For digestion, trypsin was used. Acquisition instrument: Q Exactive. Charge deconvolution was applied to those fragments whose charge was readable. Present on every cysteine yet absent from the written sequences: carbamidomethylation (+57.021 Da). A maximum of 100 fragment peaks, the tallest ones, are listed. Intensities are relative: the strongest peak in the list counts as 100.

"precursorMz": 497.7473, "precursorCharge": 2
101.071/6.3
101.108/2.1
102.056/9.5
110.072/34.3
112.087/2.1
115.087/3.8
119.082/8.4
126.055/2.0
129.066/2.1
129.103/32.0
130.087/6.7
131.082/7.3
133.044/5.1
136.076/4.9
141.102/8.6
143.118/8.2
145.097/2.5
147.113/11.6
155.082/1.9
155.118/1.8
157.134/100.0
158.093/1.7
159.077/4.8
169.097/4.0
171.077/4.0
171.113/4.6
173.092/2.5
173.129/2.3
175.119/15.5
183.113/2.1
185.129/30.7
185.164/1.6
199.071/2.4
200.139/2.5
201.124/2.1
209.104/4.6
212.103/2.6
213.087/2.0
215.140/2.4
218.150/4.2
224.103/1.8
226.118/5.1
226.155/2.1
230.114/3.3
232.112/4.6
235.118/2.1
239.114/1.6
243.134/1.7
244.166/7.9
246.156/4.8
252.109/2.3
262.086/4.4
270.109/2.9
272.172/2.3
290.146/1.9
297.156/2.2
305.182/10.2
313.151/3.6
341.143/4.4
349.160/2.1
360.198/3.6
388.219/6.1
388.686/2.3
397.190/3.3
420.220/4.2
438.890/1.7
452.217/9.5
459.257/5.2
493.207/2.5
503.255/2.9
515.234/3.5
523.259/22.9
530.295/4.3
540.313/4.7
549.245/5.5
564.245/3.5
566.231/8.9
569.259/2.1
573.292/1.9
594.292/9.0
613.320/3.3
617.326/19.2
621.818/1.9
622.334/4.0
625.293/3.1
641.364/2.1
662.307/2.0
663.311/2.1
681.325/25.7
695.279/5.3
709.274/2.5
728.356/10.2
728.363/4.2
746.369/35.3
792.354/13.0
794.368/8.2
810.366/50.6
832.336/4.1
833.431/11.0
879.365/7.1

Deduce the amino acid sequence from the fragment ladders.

Precursor at m/z 497.7473 and 2+, hence neutral mass 993.480 Da.

y-ion series, C-terminus onward, starting at 19.018 (water plus a proton):
y1 147.113: +128.095 = K
y2 218.150: +71.037 = A
y3 305.182: +87.032 = S
y4 452.217: +147.035 = M(+15.99)
y5 523.259: +71.042 = A
y6 594.292: +71.033 = A
y7 681.325: +87.033 = S
y8 810.366: +129.041 = E
What remains between the final y ion and the whole peptide (MH+)? 184.12 = a gap (could be A + L/I, in either order)

So far the sequence reads (184.12 Da)ESAAM[Oxidation]SAK, with masses in place of the unread parts.

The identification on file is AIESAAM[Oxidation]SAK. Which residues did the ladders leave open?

184.12 = AI (calculated 184.121)
The whole peptide comes to 993.480 Da, against 993.480 measured.

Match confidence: 0.99
Peak annotations: 101.108: imm. K | 102.056: imm. E | 129.103: y1-H2O | 130.087: y1-NH3 | 147.113: y1 | 157.134: a2 | 185.129: b2 | 200.139: y2-H2O | 201.124: y2-NH3 | 212.103: internal SAA-H2O | 218.150: y2 | 230.114: internal SAA | 305.182: y3 | 388.219: y4-CH4SO | 452.217: y4 | 459.257: y5-CH4SO | 523.259: y5 | 530.295: y6-CH4SO | 594.292: y6 | 617.326: y7-CH4SO | 663.311: y7-H2O | 681.325: y7 | 746.369: y8-CH4SO | 792.354: y8-H2O | 810.366: y8